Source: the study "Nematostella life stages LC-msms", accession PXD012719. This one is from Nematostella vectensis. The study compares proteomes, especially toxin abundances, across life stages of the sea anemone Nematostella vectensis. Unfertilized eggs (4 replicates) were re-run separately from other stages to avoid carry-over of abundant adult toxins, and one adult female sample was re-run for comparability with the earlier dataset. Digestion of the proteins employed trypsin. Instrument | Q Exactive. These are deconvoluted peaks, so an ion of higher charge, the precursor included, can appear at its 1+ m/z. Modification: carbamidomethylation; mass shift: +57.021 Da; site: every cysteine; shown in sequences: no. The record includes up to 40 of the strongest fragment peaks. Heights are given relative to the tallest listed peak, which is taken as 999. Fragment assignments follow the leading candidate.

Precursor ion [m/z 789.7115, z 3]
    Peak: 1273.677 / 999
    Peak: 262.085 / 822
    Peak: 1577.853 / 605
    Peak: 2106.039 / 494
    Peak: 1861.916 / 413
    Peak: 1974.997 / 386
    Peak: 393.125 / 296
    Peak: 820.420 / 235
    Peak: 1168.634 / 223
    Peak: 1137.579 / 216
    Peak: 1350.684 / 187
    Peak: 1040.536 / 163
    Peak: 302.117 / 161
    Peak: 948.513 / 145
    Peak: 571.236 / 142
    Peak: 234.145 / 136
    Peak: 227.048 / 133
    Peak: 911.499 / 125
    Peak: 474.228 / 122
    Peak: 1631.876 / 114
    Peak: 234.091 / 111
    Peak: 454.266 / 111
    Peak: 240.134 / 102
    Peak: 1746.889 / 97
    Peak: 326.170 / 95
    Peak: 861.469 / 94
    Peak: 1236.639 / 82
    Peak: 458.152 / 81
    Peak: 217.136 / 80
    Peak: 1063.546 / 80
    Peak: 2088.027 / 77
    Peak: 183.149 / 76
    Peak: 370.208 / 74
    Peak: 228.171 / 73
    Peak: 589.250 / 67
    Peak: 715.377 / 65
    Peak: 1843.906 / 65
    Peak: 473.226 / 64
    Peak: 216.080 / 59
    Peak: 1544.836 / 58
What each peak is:
234.145 y2 +KS
820.420 y7
948.513 y8 +K
1063.546 y9 +D
1273.677 y11 +PL
1544.836 y14 +GTL
1631.876 y15 +S
1746.889 y16 +D
1861.916 y17 +D
1974.997 y18 +I
2106.039 y19 +M
262.085 b2 +TC
393.125 b3 +M
1843.906 y17-H2O
2088.027 y19-H2O
234.091 a2
326.170 int PLD
454.266 int PLDK
715.377 int PFNVEK
Top hit: TCMIDDSGTLPLDKPFNVEKS
Probability correct: 99%
Modified residues: only the fixed ones; Elemental formula: C101H163N25O36S2; Mass error: -0.3 ppm; Matched intensity: 62%; Backbone bonds with an ion: 11 of 20; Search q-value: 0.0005; Source protein: Peptidyl-prolyl cis-trans isomerase (NEMVEDRAFT_v1g215109, A7SNV4); Organism: Nematostella vectensis; Neutral mass: 2366.113 Da